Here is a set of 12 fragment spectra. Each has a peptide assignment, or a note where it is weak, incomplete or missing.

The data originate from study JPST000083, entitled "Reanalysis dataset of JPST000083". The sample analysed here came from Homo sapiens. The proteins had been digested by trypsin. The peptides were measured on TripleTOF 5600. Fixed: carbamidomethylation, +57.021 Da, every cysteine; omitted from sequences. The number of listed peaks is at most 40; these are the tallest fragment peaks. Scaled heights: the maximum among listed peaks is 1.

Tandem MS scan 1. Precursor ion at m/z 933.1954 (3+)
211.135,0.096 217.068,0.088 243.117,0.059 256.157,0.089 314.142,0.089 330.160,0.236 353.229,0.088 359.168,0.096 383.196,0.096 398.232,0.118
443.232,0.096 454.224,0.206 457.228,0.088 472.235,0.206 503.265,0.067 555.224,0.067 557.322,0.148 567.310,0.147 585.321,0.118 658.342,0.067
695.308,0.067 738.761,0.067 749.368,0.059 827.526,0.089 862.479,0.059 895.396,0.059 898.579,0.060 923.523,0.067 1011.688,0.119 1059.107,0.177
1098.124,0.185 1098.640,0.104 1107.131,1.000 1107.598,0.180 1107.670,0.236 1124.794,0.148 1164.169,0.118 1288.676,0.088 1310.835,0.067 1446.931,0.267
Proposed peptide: SELAALPPSVQEEHGQLLALLAELLR (confidence 0.60)
Marked peaks:
330.16 → b3
383.20 → b4-H2O
454.22 → b5-H2O
472.24 → b5
557.32 → a6
567.31 → b6-H2O
585.32 → b6
827.53 → y7
898.58 → y8
1098.12 → y20-H2O(2+)
1107.13 → y20(2+)

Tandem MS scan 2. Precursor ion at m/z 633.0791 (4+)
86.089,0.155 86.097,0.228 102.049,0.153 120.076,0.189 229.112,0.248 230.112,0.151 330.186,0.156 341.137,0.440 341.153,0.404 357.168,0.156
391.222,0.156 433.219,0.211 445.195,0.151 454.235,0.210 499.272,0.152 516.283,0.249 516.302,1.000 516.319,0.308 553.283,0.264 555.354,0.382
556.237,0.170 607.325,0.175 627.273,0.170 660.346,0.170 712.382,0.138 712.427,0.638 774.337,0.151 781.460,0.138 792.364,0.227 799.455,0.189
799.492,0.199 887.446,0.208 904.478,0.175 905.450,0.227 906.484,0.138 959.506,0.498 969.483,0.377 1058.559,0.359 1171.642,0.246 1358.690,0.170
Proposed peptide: FSLDEEAILPDQIVCSPVPMLR (confidence 0.60)
Marked peaks:
86.10 → L/I immonium
330.19 → b3-H2O
391.22 → y7-H2O(2+)
445.20 → internal SLDE
454.24 → internal LPDQ
499.27 → y4-NH3
516.30 → y4
712.43 → y6
774.34 → b7-H2O
799.46 → y7
1058.56 → y9
1171.64 → y10

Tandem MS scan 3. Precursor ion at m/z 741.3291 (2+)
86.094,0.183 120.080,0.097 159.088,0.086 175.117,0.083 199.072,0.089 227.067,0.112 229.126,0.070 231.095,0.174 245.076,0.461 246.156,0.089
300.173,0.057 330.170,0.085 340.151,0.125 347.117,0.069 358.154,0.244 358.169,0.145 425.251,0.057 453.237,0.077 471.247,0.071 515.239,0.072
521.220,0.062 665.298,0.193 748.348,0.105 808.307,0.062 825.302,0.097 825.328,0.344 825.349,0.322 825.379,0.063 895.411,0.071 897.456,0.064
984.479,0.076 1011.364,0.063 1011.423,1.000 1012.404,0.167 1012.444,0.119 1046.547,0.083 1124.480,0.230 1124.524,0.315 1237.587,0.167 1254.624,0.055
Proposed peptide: EDILWCTEMER (confidence 0.99)
Precursor error: +7.4 ppm
Marked peaks:
86.09 → L/I immonium
175.12 → y1
227.07 → b2-H2O
245.08 → b2
330.17 → a3
340.15 → b3-H2O
358.15 → b3
453.24 → b4-H2O
471.25 → b4
665.30 → y5
808.31 → y6-NH3
825.33 → y6
1124.48 → y8
1237.59 → y9

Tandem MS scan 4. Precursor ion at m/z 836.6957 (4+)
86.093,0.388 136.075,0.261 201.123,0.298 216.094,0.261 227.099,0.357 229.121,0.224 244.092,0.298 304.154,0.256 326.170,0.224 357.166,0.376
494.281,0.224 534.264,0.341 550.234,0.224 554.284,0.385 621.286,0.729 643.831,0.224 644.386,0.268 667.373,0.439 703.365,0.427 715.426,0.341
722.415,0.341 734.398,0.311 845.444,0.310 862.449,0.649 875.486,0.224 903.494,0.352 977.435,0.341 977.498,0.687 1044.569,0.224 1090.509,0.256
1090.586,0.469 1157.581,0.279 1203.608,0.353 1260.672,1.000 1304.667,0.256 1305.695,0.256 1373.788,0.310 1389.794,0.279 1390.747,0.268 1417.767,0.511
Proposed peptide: SYRPAQVTWSQLPEVVELGILDQLSTEER (confidence 0.60)
Marked peaks:
136.08 → Y immonium
326.17 → internal PEV
554.28 → internal PEVVE
621.29 → y5
667.37 → internal PEVVEL
703.37 → b6
977.44 → y8
977.50 → b17-NH3(2+)
1203.61 → y10
1305.70 → b23(2+)

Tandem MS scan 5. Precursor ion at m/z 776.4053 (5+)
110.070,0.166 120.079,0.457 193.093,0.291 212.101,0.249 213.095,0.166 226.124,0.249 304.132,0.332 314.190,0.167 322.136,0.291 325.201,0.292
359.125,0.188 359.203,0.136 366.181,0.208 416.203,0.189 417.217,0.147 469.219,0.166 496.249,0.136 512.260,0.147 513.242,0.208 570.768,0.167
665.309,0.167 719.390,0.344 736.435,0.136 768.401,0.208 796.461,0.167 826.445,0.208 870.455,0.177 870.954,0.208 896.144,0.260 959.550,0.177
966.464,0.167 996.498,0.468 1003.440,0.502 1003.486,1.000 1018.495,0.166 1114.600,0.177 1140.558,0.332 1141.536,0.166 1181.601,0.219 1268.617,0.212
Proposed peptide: GYTLPQGTEVFPLLGSILHDPNIFKHPEEFNPDR (confidence 0.60)
Marked peaks:
110.07 → H immonium
120.08 → F immonium
304.13 → b3-H2O
322.14 → b3
366.18 → internal LHD
417.22 → b4-H2O
570.77 → y9(2+)
870.46 → y14(2+)
870.95 → y14(2+) iso1
996.50 → y16(2+)
1003.44 → y8
1181.60 → y20(2+)
1268.62 → y10

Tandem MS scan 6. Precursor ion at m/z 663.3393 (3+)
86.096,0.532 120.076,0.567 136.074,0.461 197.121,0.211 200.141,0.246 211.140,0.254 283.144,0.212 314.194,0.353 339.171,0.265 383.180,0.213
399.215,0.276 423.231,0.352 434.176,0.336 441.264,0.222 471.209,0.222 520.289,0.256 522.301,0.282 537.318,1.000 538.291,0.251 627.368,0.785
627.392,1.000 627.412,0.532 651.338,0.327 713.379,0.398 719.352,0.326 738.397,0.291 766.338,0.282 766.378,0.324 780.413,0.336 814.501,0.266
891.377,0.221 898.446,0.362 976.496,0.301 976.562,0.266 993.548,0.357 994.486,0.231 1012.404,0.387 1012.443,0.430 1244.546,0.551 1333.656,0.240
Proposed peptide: ERFEGFMDYSVPEILR (confidence 0.60)
Marked peaks:
86.10 → L/I immonium
136.07 → Y immonium
314.19 → y5(2+)
627.39 → y5
766.34 → b6
976.56 → y8
994.49 → precursor(2+)
1012.40 → b8

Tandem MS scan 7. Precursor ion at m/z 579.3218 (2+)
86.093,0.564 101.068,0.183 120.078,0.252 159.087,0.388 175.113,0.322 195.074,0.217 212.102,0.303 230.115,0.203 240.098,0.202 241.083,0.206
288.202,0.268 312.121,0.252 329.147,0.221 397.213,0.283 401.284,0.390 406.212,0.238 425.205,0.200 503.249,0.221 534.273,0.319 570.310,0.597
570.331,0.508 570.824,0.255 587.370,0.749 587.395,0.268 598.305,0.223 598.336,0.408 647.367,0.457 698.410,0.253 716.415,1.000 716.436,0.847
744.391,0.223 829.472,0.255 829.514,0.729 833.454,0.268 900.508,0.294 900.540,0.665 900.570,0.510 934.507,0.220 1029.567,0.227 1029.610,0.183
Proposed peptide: QEALEWLIR (confidence 0.99)
Precursor error: +4.3 ppm
Marked peaks:
230.12 → a2
240.10 → b2-H2O
241.08 → b2-NH3
288.20 → y2
312.12 → b3-NH3
329.15 → b3
401.28 → y3
425.21 → b4-NH3
570.31 → precursor-H2O(2+)
570.33 → y4-NH3
587.37 → y4
698.41 → y5-H2O
716.42 → y5
829.51 → y6
900.54 → y7
1029.57 → y8

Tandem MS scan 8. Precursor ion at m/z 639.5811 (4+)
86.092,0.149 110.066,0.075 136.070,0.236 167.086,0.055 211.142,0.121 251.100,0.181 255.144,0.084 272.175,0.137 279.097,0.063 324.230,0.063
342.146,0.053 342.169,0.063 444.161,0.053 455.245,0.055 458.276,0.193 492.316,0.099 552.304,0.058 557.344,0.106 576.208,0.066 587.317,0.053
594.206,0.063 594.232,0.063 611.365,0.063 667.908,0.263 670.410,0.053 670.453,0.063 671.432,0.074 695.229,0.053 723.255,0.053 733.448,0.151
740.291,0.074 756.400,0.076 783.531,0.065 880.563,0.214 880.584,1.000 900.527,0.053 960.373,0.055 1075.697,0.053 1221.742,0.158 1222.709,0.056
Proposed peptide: DYNNSYYGLMLFGHPLLVSVPR (confidence 0.90)
Precursor error: +10.7 ppm
Marked peaks:
251.10 → a2
255.14 → y2-NH3
272.18 → y2
279.10 → b2
324.23 → internal PLL
455.25 → internal LFGH
458.28 → y4
557.34 → y5
576.21 → b5-H2O
594.23 → b5
611.37 → y11(2+)
667.91 → y12(2+)
880.56 → y8
1221.74 → y11

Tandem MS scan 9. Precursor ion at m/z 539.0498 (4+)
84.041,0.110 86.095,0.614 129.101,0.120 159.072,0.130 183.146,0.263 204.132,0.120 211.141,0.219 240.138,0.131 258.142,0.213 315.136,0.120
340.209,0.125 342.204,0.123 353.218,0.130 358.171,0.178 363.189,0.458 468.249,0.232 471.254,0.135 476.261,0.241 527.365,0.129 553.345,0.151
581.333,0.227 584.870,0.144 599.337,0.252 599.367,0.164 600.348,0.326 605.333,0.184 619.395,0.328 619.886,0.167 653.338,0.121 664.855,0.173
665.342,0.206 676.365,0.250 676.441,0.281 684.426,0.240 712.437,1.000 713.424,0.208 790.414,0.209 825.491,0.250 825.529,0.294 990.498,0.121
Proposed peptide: KLELDILPLQEANAELSEK (confidence 0.60)
Marked peaks:
86.10 → L/I immonium
129.10 → y1-H2O
258.14 → y2-H2O
342.20 → internal LDI
353.22 → b3-H2O
363.19 → y3
581.33 → b5-H2O
599.34 → b5
684.43 → a6
712.44 → b6

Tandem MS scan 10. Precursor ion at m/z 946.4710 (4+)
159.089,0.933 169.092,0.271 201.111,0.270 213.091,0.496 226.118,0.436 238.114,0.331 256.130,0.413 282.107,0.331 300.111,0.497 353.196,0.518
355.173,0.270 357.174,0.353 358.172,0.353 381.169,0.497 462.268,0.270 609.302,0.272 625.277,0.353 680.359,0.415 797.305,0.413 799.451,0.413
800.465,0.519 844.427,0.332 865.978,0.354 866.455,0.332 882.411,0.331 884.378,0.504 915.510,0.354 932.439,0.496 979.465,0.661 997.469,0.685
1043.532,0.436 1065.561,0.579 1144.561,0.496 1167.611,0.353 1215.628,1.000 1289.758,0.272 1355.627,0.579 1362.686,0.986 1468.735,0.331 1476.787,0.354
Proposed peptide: AHETWGDSILGMGLWPDSVPSALFATEDSHLSTVR (confidence 0.60)
Marked peaks:
159.09 → W immonium
256.13 → internal PSA
462.27 → y4
625.28 → b5
799.45 → y7
884.38 → b8
1043.53 → y9
1144.56 → y10
1215.63 → y11
1355.63 → b13
1362.69 → y12

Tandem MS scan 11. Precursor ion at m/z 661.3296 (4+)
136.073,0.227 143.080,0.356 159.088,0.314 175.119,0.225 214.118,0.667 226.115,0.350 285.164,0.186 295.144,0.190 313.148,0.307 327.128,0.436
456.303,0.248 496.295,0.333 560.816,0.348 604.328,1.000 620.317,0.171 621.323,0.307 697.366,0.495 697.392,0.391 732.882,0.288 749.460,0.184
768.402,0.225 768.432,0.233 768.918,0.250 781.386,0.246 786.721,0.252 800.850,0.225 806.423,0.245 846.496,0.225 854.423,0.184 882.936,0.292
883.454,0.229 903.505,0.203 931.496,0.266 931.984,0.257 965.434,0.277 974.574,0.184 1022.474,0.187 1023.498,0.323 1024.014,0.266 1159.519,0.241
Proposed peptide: AAAAPGASPSPGGDAAWSEAGPGPRPLAR (confidence 0.99)
Precursor error: -3.9 ppm
Marked peaks:
143.08 → b2
175.12 → y1
214.12 → b3
313.15 → internal PGAS
327.13 → internal PGGD
496.30 → y10(2+)
560.82 → y11(2+)
604.33 → y12(2+)
621.32 → y19(3+)
697.37 → y13(2+)
732.88 → y14(2+)
768.40 → y15(2+)
781.39 → b10
786.72 → y25(3+)
846.50 → y8-NH3
854.42 → y17(2+)
882.94 → y18(2+)
903.51 → y9-NH3
1023.50 → y21(2+)

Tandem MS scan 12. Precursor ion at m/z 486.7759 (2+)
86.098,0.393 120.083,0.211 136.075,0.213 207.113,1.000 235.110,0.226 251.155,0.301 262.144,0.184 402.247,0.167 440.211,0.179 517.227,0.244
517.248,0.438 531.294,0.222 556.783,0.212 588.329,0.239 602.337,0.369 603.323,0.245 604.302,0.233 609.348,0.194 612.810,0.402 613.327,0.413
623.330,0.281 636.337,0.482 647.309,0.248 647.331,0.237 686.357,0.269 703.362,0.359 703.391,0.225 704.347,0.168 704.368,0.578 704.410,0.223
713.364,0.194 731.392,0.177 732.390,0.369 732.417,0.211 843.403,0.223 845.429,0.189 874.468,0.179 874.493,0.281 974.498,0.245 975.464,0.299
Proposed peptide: VGITAEGLGR (confidence 0.90)
Precursor error: -2.8 ppm
Marked peaks:
86.10 → L/I immonium
402.25 → y4
531.29 → y5
602.34 → y6
686.36 → y7-NH3
703.36 → y7